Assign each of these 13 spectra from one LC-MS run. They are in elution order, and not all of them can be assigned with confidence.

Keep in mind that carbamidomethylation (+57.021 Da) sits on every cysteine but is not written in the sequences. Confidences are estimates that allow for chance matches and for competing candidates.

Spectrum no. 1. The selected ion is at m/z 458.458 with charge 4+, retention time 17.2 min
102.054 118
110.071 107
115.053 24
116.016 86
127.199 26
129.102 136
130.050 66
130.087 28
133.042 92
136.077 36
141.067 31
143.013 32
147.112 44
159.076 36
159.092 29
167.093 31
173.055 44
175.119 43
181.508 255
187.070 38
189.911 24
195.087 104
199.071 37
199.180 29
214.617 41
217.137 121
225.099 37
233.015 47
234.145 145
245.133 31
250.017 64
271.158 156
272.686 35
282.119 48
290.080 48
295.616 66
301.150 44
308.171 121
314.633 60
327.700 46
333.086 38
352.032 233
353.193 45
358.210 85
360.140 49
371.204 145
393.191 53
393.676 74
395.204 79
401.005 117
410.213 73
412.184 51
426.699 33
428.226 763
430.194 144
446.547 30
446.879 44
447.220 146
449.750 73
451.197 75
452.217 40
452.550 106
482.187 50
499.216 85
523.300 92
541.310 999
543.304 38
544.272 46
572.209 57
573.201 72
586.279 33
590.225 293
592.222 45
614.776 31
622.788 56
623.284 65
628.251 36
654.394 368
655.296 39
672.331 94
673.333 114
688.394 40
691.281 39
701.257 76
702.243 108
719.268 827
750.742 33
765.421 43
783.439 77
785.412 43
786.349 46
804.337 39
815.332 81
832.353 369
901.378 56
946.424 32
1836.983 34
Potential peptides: {"KVLCGDAGEDAECHAAK": "90%"}
Interpreted peaks:
mz,ion
102.054,immonium E
110.071,immonium H
129.102,y1-H2O
130.087,y1-NH3
133.042,immonium C(cam)
147.112,y1
393.676,y7++
451.197,y8++
586.279,y5
623.284,b12++
628.251,y12-H2O++
673.333,b6
786.349,y7
901.378,y8
Likely interfering peptide: KGDECELLGHSK, 3+, precursor 458.22. Ions: y2 234.145, b3 301.150, y3 371.204, y4 428.226, b4 430.194, y5 541.310, b5 590.225, y6 654.394, b6 719.268, y7 783.439, b7 832.353

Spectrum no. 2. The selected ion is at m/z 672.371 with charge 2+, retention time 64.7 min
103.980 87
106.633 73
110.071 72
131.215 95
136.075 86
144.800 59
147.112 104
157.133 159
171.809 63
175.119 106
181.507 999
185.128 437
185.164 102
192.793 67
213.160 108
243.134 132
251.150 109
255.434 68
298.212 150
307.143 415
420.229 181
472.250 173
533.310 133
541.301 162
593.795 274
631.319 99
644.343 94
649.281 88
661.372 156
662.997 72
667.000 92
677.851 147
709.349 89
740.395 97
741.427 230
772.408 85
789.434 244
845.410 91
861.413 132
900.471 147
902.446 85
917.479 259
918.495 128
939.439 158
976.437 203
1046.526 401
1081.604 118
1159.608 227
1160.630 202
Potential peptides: {"LALEQQQLICK": "99%"}
Interpreted peaks:
mz,ion
147.112,y1
157.133,a2
185.128,b2
298.212,b3
307.143,y2
420.229,y3
533.310,y4
644.343,y5-NH3
661.372,y5
772.408,y6-NH3
789.434,y6
900.471,y7-NH3
917.479,y7
1046.526,y8
1159.608,y9

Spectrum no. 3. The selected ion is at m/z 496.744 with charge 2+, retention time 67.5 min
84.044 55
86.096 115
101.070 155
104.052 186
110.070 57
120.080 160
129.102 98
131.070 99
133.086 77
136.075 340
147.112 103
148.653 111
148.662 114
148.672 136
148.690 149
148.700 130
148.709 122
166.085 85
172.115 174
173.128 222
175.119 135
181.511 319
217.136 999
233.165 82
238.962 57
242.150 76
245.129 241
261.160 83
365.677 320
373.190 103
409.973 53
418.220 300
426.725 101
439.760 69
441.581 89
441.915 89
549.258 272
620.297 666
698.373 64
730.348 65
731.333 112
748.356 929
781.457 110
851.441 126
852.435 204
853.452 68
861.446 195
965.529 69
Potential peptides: {"MLQAMGWR": "99%"}
Interpreted peaks:
mz,ion
84.044,immonium Q-NH3
86.096,immonium L/I
101.070,immonium Q
104.052,immonium M
175.119,y1
217.136,a2
242.150,int LQ
245.129,b2
373.190,b3
418.220,y3
549.258,y4
620.297,y5
731.333,y6-NH3
748.356,y6
861.446,y7

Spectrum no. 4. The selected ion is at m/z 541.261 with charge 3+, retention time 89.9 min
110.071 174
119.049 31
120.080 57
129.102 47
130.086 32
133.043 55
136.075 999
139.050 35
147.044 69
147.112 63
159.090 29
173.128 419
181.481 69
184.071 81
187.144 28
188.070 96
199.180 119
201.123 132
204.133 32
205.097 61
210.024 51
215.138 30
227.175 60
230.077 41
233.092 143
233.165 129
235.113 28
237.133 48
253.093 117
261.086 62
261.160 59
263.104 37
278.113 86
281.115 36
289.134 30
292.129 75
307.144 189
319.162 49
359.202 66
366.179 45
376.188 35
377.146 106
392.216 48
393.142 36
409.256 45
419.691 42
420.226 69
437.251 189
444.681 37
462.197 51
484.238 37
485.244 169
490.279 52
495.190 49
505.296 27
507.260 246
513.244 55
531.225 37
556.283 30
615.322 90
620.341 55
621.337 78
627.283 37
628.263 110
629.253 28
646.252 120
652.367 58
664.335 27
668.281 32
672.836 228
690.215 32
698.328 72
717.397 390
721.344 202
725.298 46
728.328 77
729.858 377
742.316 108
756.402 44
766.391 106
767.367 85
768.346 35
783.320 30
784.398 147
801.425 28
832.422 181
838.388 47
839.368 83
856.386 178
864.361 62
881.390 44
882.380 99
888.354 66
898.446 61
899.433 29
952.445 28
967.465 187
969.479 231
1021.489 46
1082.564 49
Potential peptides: {"YNDFLHDPLSLCK": "99%"}
Interpreted peaks:
mz,ion
110.071,immonium H
120.080,immonium F
129.102,y1-H2O
130.086,y1-NH3
133.043,immonium C(cam)
136.075,immonium Y
147.112,y1
173.128,int LS-CO
201.123,int LS
230.077,int ND
233.165,int FL-CO
253.093,int HD
261.086,b2-NH3
261.160,int FL
263.104,int DF
278.113,b2
289.134,y2-H2O
307.144,y2
359.202,y6++
366.179,int LHD
376.188,int DFL
377.146,int NDF
393.142,b3
420.226,y3
444.681,b7-NH3++
485.244,y8++
507.260,y4
513.244,int DFLH
615.322,y10++
620.341,y5
672.836,y11++
717.397,y6
721.344,y12-NH3++
729.858,y12++
832.422,y7
888.354,b7-NH3
952.445,y8-NH3
969.479,y8
1082.564,y9

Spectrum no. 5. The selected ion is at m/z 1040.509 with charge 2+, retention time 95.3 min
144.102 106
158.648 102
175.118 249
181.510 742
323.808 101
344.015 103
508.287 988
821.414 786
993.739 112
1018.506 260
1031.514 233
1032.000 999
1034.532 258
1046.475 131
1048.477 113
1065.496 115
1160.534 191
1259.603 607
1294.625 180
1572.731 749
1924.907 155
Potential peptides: {"RSFITTDVNPYYDSFVR": "90%"}
Interpreted peaks:
mz,ion
175.118,y1
508.287,y4
821.414,b7
1032.000,p-NH3++
1034.532,b9
1160.534,y9
1259.603,y10
1572.731,b13

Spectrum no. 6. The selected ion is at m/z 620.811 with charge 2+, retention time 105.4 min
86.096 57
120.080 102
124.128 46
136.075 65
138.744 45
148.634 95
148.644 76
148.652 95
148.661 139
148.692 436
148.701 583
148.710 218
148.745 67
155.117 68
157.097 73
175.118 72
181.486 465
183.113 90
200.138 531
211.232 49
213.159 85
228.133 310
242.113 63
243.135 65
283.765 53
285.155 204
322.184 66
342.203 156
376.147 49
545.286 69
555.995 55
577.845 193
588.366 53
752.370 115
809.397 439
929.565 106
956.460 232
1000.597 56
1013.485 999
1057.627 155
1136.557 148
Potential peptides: {"NLGFGMGIEFR": "99%"}
Interpreted peaks:
mz,ion
86.096,immonium L/I
120.080,immonium F
175.118,y1
200.138,a2
228.133,b2
243.135,int IE
285.155,b3
322.184,y2
752.370,y6
809.397,y7
956.460,y8
1013.485,y9

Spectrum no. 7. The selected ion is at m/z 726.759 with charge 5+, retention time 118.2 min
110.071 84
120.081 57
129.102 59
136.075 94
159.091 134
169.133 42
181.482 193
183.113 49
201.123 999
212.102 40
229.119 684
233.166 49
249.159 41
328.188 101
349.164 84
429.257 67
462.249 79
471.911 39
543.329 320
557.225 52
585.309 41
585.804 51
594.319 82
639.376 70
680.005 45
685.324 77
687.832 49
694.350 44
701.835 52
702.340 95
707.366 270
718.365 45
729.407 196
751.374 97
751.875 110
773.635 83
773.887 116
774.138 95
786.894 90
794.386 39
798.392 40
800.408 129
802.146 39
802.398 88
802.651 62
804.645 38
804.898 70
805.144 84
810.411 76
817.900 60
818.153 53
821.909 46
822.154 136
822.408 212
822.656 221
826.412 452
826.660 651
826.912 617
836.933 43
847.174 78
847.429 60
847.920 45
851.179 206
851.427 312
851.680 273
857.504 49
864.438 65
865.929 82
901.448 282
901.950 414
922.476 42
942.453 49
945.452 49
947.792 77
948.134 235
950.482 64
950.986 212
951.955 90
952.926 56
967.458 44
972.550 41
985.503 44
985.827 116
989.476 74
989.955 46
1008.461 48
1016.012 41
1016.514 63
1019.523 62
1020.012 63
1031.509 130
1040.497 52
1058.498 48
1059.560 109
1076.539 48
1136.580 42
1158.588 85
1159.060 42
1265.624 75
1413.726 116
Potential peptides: {"DLVPNHLSYYLYNHVAMWPEQSDKWPTAVR": "99%"}
Interpreted peaks:
mz,ion
110.071,immonium H
136.075,immonium Y
159.091,immonium W
201.123,a2
229.119,b2
328.188,b3
349.164,int PNH
429.257,y7++
462.249,int PNHL
471.911,y12+++
543.329,y5
557.225,int PEQSD
585.309,y10-H2O++
585.804,y10-NH3++
594.319,y10++
680.005,y17+++
685.324,int PEQSDK
707.366,y12++
729.407,y6
800.408,y13++
857.504,y7
864.438,y21+++
865.929,y14++
901.448,y15++
901.950,y15++ isotope
942.453,y16-NH3++
947.792,y23+++
948.134,y23+++ isotope
950.482,b16++
950.986,y16++
972.550,y8
985.503,y24+++
1016.012,b17++
1016.514,b17++ isotope
1019.523,y17++
1059.560,y9
1076.539,y18++
1413.726,y12

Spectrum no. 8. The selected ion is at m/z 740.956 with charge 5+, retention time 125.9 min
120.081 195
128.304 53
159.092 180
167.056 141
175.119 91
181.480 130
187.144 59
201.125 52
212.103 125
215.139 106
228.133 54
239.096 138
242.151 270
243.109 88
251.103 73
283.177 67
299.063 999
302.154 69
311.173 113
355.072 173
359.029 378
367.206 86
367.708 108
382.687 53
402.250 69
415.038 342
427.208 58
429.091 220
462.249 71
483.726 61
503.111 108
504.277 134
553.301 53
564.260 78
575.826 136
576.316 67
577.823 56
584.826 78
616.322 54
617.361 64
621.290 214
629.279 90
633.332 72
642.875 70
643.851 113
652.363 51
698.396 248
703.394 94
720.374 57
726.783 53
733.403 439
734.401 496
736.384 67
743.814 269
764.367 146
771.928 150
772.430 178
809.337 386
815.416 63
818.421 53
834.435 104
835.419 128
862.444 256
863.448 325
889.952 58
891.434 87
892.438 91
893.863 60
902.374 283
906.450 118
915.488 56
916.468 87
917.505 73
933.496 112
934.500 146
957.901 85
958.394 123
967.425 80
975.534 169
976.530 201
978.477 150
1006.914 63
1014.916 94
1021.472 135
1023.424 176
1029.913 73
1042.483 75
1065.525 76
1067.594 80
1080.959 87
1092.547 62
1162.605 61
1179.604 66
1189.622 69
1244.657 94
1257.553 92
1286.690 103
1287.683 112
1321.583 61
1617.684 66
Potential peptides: {"IQLPHNPGPITVQFINQWMNDTDCFLGHHDR": "99%"}
Interpreted peaks:
mz,ion
120.081,immonium F
159.092,immonium W
175.119,y1
242.151,b2
427.208,y3
462.249,int LPHN
564.260,y4
575.826,b11-H2O++
576.316,b11-NH3++
584.826,b11++
621.290,y5
629.279,y10++
698.396,b13++
703.394,b6
743.814,y12++
771.928,b14++
772.430,b14++ isotope
809.337,y13++
893.863,y14-NH3++
902.374,y14++
957.901,y15-NH3++
958.394,y15-NH3++ isotope
1014.916,y16-NH3++
1023.424,y16++
1067.594,b10
1257.553,y10
1617.684,y13
Likely interfering peptide: TLYVEEVVPNVIEPSFGLGR, 3+, precursor 740.06. Ions: b2 215.139, y4 402.250, y7 733.403, b7 834.435, y8 862.444, b8 933.496, y9 975.534

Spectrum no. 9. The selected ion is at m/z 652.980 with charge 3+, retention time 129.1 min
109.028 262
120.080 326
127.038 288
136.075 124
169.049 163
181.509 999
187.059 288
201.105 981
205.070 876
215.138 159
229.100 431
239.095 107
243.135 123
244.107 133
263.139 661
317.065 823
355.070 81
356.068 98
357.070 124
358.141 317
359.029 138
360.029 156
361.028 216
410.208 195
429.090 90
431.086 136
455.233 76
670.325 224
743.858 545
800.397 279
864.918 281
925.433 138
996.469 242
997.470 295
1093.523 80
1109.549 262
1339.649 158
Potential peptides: {"MPEMTENETPTKKQHR": "60%", "other": "40%"}
Interpreted peaks:
mz,ion
201.105,a2
229.100,b2
358.141,b3
800.397,y13++
864.918,y14++

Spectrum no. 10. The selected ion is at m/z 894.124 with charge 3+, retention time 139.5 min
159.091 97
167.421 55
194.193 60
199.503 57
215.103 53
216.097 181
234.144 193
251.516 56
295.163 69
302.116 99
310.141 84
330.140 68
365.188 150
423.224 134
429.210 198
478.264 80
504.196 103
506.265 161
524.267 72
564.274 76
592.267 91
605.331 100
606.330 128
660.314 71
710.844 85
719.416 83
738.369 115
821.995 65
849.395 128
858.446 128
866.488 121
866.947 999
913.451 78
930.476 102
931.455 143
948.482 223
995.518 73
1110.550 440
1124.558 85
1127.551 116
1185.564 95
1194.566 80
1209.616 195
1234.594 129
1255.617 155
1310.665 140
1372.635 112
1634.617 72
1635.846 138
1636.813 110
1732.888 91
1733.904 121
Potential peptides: {"NTNVYVSGLPPDITVDEFIQLMSK": "99%"}
Interpreted peaks:
mz,ion
215.103,int VD
216.097,b2
234.144,y2
310.141,int PPD
330.140,b3
365.188,y3
423.224,int LPPD
429.210,b4
478.264,y4
592.267,b5
606.330,y5
719.416,y6
858.446,y15-NH3++
866.488,y7
866.947,y15++
930.476,b9-H2O
931.455,b9-NH3
948.482,b9
995.518,y8
1110.550,y9
1124.558,b11-H2O
1209.616,y10
1310.665,y11
1635.846,y14
1732.888,y15
1733.904,y15 isotope

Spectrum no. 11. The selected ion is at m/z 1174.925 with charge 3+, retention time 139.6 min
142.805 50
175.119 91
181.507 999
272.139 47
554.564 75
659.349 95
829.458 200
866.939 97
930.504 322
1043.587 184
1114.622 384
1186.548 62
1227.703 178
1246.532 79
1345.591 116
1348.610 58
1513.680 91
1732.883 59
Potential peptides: {"MMDEFEVNIHVPAPELQSDIIAITGLAANLDR": "90%"}
Interpreted peaks:
mz,ion
175.119,y1
272.139,y2-H2O
659.349,y6
829.458,y8
930.504,y9
1043.587,y10
1114.622,y11
1227.703,y12
1246.532,b10
1345.591,b11
1513.680,b13

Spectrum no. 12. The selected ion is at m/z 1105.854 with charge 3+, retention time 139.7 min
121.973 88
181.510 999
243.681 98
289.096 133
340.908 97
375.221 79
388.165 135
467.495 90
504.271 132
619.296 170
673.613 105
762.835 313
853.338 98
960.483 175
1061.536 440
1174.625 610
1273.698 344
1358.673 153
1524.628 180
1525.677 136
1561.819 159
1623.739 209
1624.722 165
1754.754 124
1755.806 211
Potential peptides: {"ITNDCPEHLESIDVMCQVLTDLIDEEVK": "90%"}
Interpreted peaks:
mz,ion
289.096,int CQ
375.221,y3
388.165,int CQV
504.271,y4
619.296,y5
762.835,b13++
960.483,y8
1061.536,y9
1174.625,y10
1273.698,y11
1623.739,b14
1754.754,b15

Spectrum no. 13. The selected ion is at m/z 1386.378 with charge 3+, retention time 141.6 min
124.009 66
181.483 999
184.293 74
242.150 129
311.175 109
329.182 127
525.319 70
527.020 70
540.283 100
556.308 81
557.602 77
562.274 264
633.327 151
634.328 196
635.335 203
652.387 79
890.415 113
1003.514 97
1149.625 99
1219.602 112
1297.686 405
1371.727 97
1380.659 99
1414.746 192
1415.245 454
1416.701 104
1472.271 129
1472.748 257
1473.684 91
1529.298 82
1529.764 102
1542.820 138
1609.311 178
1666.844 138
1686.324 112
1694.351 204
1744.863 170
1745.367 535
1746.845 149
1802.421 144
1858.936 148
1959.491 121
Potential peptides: {"LQSLNLTGNCLDSFPAELFRPGALPLLSELAAADNCLR": "90%"}
Interpreted peaks:
mz,ion
242.150,b2
311.175,b3-H2O
329.182,b3
556.308,b5
562.274,y4
890.415,y8
1003.514,y9
1297.686,y24++
1414.746,y26++
1415.245,y26++ isotope
1416.701,b13
1472.271,y27++
1542.820,y14
1694.351,y31++
1744.863,y32++
1745.367,y32++ isotope

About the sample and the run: Origin (species): Homo sapiens. Recorded for this sample: strain: HEK293T; material: cells; genotype: overexpression of FLAG-tagged LARS; extract: anti-FLAG affinity purification, in-gel digest of LARS band. Peptides were generated by digestion with trypsin. Source instrument: Orbitrap Eclipse.